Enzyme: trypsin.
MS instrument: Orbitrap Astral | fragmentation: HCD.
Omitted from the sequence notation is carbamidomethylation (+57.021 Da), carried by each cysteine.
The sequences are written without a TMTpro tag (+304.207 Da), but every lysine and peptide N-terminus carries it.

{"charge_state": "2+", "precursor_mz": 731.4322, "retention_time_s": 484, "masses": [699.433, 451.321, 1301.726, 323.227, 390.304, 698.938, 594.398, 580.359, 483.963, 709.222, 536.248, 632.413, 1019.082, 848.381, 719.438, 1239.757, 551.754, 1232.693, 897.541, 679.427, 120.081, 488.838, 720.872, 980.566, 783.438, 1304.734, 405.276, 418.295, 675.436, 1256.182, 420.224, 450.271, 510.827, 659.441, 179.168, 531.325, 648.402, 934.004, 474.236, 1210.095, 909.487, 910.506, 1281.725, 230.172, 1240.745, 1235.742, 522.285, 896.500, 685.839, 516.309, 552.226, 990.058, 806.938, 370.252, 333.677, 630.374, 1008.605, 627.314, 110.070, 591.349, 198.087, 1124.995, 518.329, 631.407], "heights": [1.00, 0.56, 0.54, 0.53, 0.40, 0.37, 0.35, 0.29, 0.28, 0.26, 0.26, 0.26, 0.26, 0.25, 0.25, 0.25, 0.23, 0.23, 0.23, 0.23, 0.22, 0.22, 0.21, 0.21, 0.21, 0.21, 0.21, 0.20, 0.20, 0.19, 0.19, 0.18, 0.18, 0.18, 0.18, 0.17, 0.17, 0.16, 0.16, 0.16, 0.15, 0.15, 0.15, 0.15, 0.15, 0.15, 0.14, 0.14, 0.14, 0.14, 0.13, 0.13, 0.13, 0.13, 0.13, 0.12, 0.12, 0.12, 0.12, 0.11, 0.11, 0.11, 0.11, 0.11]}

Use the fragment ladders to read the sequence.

Since the precursor at m/z 731.4322 has charge 2+, its neutral mass is 1460.850 Da.

y series from the C-terminal end, starting value H2O + H+ (19.018):
y1 451.321: +432.303 = K(+304.21)
y2 580.359: +129.038 = E
y3 679.427: +99.068 = V
y5 897.541: +218.114 = tentatively A + F, order unknown
The last y ion falls 564.32 short of MH+, which corresponds to tentatively L/I + M(+15.99), or P + Y, after taking off the terminal +304.21, order unknown

The b ladder begins at 1.007 (a proton) and is read from the N-terminus:
b1 418.295: +417.288 = L/I with the terminal +304.21
b? 783.438: +365.143 = a gap, not read here
Delta (MH+ - H2O - last b): 660.41 = a gap, not read here

Given the precursor mass, the b ion at 418.295 and the y ion at 897.541 break bonds that are 147.03 apart: M(+15.99)

Result: LM[Oxidation](218.114 Da)VEK, incomplete where a mass is shown. Any L could be I.

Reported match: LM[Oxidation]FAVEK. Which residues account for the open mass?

218.114: FA, 218.106 by calculation
The peptide's calculated mass is 1460.856 Da.

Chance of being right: 0.99
Identified fragments: y1 +K 451.321; y2 +E 580.359; y3 +V 679.427; y5 +FA 897.541; b1 +L 418.295; b4 +M[Oxidation]FA 783.438; y6-CH4SO 980.566; b3-CH4SO 648.402; b4-CH4SO 719.438; a1 390.304; precursor-CH4SO 2+ 699.433; imm(F) 120.081